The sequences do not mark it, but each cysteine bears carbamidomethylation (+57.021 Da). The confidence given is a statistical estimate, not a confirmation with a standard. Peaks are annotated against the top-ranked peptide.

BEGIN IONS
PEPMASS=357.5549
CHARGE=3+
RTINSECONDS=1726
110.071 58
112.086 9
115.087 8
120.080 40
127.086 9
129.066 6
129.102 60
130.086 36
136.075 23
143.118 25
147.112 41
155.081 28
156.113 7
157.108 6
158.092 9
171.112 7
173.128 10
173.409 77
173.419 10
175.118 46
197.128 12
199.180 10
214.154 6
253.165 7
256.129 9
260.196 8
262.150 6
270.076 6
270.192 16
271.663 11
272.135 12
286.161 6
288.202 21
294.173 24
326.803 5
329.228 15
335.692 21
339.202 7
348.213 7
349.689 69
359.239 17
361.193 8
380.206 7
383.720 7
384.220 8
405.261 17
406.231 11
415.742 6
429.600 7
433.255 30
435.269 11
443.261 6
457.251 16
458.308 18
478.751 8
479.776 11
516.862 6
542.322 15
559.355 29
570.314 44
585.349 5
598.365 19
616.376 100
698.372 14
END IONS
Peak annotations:
| m/z | ion |
|---|---|
| 147.112 | y1 +K |
| 260.196 | y2 +I |
| 270.192 | b2 +RL |
| 433.255 | b3 +Y |
| 570.314 | b4 +H |
| 698.372 | b5 +Q |
| 349.689 | b5²⁺ |
| 406.231 | b6²⁺ +L |
| 129.102 | y1-H2O |
| 130.086 | y1-NH3 |
| 253.165 | b2-NH3 |
| 127.086 | b2-NH3²⁺ |
| 405.261 | a3 |
| 542.322 | a4 |
| 110.071 | imm H |
| 112.086 | imm R-NH3 |
| 136.075 | imm Y |
Suggested sequence: RLYHQLIK (confident, 99%)
Mods: none
Chemical formula: C50H83N15O11
Precursor error: +3.0 ppm
Backbone bonds with an ion: 6 of 7
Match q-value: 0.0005
Protein: Nesprin-2 (SYNE2, Q8WXH0)
Position in protein: 4644-4651
Organism: Homo sapiens
Precursor neutral mass: 1069.643 Da
Order not fixed by the main ion series: R1-L2

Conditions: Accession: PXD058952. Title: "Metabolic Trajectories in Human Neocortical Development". Source species: Homo sapiens. Proteolysis was carried out with trypsin. MS instrument: Orbitrap Fusion | fragmentation: HCD.